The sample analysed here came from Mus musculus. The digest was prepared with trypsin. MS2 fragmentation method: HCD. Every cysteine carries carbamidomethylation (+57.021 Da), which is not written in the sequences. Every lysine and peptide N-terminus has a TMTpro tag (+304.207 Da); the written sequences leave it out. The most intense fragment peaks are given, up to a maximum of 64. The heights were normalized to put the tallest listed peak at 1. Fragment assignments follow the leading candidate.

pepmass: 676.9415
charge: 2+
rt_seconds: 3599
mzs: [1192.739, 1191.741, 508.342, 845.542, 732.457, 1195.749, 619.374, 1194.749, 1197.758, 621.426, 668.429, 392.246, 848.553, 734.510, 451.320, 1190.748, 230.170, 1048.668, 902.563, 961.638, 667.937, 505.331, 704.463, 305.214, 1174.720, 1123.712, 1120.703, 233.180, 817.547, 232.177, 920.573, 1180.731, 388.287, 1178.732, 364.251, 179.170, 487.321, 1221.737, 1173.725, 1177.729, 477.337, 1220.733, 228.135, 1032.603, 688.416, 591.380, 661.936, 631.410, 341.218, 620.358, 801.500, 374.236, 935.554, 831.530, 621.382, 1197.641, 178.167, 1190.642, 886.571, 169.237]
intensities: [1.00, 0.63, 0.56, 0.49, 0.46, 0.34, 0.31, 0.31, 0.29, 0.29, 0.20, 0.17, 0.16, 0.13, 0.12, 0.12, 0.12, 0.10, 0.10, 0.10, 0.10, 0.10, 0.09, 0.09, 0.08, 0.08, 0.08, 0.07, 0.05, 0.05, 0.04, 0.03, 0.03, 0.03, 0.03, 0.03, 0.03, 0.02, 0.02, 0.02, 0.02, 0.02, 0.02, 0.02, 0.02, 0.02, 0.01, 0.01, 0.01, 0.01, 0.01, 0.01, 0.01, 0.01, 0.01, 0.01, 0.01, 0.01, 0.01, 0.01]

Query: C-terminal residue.
K (lysine).

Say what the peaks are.
508.34 -> y2, 845.54 -> b5, 732.46 -> b4, 619.37 -> b3, 621.43 -> y3, 668.43 -> prec-NH3++, 392.25 -> b1, 848.55 -> y5, 734.51 -> y4, 451.32 -> y1, 902.56 -> b6, 961.64 -> y6, 667.94 -> prec-H2O++, 505.33 -> b2, 704.46 -> a4, 305.21 -> whole tag, 817.55 -> a5, 364.25 -> a1, 487.32 -> b2-H2O, 477.34 -> a2, 228.14 -> internal LN, 591.38 -> a3, 341.22 -> internal LNL, 831.53 -> y5-NH3

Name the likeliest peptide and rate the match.
SLNLIGK
Estimated probability: 99%

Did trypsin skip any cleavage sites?
It has none.